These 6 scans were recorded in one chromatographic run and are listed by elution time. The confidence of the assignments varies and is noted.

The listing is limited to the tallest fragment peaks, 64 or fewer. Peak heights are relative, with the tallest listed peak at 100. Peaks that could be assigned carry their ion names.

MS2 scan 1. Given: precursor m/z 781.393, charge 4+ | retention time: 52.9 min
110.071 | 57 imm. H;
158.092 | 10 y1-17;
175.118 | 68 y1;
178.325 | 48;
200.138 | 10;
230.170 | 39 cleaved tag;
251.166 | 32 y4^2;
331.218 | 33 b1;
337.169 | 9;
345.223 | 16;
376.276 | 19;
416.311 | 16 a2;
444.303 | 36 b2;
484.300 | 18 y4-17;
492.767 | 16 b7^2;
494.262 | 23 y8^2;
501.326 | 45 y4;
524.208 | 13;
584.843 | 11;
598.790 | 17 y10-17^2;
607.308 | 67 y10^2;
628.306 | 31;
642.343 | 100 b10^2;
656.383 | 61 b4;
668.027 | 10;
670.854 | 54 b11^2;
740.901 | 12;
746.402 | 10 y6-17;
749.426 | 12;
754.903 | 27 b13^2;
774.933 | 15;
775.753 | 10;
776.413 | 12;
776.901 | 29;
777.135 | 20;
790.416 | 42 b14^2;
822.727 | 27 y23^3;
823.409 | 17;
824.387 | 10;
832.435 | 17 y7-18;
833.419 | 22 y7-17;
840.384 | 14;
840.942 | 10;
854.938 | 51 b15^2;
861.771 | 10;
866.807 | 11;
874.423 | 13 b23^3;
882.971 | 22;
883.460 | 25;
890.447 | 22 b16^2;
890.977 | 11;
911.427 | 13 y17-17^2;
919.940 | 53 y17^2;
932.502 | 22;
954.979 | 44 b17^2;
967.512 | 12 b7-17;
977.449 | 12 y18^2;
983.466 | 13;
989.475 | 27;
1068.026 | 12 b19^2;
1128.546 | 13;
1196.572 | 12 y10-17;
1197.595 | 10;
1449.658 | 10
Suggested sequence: [TMT6plex]-TLPN[Deamidated]GRDALDGPAAEAEPEHSFDGLRR picked at isotope +1 (0.90)
Theoretical neutral mass: 3120.5427 Da | Species: Homo sapiens | Residues whose order the peaks leave open: P3-N4, G5-D7, A8-L9, P12-A13, P18-E19, H20-D23, G24-R26

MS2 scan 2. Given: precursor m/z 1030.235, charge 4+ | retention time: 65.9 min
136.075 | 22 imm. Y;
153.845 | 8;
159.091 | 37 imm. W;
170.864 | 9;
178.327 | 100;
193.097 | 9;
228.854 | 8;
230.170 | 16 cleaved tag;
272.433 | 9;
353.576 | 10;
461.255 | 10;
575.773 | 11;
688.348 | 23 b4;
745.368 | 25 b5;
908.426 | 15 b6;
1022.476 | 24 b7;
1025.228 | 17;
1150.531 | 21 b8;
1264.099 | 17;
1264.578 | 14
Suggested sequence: [TMT6plex]-N[Deamidated]QSQGYNQWQQGQFWGQK[TMT6plex]PWSQHYHQGYY (0.45) or [TMT6plex]-NQSQ[Deamidated]GYNQWQQGQFWGQK[TMT6plex]PWSQHYHQGYY (0.10) or [TMT6plex]-NQ[Deamidated]SQGYNQWQQGQFWGQK[TMT6plex]PWSQHYHQGYY (0.05) or other (0.40)
The peaks do not settle the modification site.

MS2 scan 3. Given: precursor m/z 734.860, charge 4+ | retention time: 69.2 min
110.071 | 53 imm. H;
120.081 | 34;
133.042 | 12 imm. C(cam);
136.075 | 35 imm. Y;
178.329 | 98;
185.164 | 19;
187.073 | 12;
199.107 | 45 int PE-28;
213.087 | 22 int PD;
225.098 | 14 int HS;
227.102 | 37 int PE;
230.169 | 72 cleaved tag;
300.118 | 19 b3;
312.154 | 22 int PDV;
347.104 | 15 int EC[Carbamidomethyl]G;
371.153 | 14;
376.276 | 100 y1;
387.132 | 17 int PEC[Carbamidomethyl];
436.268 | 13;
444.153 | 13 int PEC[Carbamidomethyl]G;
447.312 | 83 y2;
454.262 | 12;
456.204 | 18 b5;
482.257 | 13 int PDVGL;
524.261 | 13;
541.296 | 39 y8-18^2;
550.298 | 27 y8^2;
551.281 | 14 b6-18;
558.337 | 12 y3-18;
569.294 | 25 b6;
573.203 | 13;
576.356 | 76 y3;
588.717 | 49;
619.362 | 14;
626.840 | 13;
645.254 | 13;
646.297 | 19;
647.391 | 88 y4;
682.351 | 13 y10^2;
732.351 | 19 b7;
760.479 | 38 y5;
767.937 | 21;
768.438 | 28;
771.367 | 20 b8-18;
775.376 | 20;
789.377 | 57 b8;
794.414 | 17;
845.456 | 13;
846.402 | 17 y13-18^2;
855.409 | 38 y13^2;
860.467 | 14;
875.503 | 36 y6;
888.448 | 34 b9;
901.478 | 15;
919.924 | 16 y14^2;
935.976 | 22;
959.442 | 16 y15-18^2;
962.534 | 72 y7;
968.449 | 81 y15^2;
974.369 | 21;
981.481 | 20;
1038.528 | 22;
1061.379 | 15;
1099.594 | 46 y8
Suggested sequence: SPDVGLYGVIPEC[Carbamidomethyl]GETYHSDLAEAK[TMT6plex] (0.99)
Theoretical neutral mass: 2935.4112 Da | Species: Homo sapiens | Residues whose order the peaks leave open: S1-D3, V4-G5, C13-E15, T16-Y17

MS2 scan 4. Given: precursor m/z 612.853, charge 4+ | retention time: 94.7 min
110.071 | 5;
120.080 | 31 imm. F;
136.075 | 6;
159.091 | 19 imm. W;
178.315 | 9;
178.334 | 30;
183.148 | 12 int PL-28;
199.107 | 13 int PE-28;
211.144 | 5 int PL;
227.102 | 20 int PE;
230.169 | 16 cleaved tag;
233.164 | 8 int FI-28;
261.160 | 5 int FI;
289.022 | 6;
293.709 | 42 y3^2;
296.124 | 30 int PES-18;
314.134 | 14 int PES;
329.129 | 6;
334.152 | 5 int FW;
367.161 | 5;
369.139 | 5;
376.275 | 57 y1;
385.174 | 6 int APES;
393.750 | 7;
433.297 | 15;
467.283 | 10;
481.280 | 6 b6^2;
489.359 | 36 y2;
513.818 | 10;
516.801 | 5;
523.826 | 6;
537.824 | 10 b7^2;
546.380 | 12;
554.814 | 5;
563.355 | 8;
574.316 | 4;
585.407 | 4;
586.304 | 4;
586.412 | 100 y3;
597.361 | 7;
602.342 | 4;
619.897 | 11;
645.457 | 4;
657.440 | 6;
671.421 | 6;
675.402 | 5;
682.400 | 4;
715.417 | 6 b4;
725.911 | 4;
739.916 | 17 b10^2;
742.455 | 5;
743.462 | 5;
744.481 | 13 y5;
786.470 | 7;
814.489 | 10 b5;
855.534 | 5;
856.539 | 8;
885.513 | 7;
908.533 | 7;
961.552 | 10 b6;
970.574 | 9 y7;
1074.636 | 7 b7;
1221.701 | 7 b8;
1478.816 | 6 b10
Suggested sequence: [TMT6plex]-KEDLVFIFWAPESAPLK[TMT6plex] (0.55) or K[TMT6plex]EDLVFIFWAPESAPLK[TMT6plex] (0.45)
The peaks do not settle the modification site.

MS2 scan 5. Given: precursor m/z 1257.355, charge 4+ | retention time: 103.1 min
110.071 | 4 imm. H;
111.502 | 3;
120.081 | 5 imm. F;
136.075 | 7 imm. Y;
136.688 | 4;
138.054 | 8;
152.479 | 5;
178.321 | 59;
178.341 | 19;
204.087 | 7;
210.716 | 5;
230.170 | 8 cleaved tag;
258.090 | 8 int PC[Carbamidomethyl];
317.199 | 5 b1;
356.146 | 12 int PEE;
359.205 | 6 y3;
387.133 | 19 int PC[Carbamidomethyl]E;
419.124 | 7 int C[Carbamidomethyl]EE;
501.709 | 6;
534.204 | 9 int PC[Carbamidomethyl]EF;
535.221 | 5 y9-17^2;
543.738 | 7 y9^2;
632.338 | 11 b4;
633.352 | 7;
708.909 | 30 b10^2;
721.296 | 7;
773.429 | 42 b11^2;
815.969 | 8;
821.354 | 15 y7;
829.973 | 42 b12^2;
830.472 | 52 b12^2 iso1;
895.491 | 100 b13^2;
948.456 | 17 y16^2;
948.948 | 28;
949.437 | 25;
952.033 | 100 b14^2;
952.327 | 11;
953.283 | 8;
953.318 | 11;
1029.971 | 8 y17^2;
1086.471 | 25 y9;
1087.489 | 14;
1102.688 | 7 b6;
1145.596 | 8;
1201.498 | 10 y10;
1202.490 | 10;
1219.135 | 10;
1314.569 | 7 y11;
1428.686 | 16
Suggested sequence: [TMT6plex]-SLSDIK[TMT6plex]GAADEIMLPC[Carbamidomethyl]EFC[Carbamidomethyl]EELYPEELLIDHQTSC[Carbamidomethyl]NPSR picked at isotope +1 (0.90)
Theoretical neutral mass: 5024.3958 Da | Species: Homo sapiens | Residues whose order the peaks leave open: L2-D4, I5-K6, G7-D10, P15-L22, P24-L28, H31-Q32, T33-N36, P37-R39

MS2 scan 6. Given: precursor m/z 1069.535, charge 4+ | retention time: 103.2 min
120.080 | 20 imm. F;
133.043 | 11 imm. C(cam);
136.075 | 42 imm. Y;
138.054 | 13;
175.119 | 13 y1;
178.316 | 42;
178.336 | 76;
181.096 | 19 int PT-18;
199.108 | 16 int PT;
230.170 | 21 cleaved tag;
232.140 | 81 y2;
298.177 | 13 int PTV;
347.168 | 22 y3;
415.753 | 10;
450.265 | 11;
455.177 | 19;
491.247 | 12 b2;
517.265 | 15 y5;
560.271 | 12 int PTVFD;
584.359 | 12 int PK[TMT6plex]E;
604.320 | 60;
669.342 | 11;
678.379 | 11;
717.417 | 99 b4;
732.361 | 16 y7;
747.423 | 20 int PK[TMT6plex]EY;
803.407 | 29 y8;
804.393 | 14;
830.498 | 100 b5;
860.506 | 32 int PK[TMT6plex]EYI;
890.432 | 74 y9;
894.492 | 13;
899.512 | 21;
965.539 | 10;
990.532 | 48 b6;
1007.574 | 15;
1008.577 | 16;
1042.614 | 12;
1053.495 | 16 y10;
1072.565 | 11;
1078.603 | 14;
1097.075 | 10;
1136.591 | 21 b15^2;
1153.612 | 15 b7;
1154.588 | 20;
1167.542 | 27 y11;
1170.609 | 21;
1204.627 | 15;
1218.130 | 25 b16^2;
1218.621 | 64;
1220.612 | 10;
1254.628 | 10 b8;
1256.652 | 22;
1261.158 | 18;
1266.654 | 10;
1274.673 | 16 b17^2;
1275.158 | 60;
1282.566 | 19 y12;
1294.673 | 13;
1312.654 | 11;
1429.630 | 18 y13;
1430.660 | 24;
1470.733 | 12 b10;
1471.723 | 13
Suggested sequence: [TMT6plex]-TC[Carbamidomethyl]LLIC[Carbamidomethyl]YTTN[Deamidated]AFPK[TMT6plex]EYIPTVFDNYSAQSAVDGR picked at isotope +1 (0.90)
Theoretical neutral mass: 4273.1117 Da | Species: Homo sapiens | Residues whose order the peaks leave open: T1-C2, T9-N10, A11-E15, P18-V20, Q27-S28, A29-V30

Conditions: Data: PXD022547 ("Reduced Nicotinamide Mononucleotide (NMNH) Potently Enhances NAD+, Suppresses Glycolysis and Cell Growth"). This one is from Homo sapiens. The sample: material: cultured cells. Protein digestion was performed with trypsin. The instrument in this experiment was Orbitrap Fusion Lumos; ions were fragmented by HCD.